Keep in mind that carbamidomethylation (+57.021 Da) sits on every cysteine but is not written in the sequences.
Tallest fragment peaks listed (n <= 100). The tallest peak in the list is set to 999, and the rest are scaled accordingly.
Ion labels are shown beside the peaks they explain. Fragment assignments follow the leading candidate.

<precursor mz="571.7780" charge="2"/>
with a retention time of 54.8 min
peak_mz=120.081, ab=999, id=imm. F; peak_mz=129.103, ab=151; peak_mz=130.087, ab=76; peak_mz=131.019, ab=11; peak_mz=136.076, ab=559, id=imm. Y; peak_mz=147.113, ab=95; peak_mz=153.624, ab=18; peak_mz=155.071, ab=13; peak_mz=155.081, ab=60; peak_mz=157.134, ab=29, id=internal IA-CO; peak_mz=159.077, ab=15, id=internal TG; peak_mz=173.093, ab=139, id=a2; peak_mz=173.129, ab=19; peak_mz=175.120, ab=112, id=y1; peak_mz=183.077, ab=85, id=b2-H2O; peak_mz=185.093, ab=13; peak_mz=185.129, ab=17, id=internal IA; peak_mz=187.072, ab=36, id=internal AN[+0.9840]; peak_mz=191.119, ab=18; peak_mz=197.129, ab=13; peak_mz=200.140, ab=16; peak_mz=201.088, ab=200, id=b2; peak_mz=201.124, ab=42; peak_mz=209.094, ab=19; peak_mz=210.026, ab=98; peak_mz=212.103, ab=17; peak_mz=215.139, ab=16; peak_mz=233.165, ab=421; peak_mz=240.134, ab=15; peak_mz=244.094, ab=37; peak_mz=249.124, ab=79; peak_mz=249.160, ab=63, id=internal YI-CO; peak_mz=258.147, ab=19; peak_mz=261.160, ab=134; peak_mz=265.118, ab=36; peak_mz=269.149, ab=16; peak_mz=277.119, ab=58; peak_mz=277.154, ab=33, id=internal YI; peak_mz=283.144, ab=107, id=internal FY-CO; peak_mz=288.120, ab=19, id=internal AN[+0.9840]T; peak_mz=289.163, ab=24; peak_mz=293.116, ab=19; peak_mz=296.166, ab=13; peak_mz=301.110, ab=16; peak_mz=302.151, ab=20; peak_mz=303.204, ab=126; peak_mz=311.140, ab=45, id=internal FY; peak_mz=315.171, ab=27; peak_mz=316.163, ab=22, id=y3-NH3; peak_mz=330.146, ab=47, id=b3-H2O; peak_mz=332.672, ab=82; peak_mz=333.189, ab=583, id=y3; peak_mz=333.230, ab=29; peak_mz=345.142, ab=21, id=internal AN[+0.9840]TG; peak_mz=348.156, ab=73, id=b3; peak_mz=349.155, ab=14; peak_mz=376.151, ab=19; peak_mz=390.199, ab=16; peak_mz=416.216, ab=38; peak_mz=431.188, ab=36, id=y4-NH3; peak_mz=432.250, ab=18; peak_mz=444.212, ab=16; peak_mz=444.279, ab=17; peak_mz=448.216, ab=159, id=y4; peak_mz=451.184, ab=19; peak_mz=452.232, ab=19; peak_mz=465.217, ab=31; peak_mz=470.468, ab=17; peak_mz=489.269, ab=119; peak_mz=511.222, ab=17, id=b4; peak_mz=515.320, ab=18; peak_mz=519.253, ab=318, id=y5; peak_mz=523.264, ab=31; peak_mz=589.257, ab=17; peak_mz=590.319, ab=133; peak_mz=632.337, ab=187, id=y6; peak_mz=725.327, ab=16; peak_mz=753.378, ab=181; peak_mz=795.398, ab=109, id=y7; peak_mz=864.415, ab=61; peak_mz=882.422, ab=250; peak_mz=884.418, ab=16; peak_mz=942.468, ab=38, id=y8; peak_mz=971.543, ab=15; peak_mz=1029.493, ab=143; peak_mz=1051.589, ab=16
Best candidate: EAFYIAN[+0.9840]TGR
Confidence in the match: 0.99
Runners-up: n/a
Chemical formula: C51H75N13O17; Calculated monoisotopic mass: 1141.5404 Da; Error: +0.9 ppm; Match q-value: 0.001; Neutral mass: 1141.541 Da

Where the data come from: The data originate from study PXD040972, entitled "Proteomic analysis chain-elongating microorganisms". Experimental condition: organism: Clostridium kluyveri-dominated enrichment culture; material: cell pellet; medium: mineral medium. The enzyme used for digestion was trypsin. Acquisition: HCD on Q Exactive.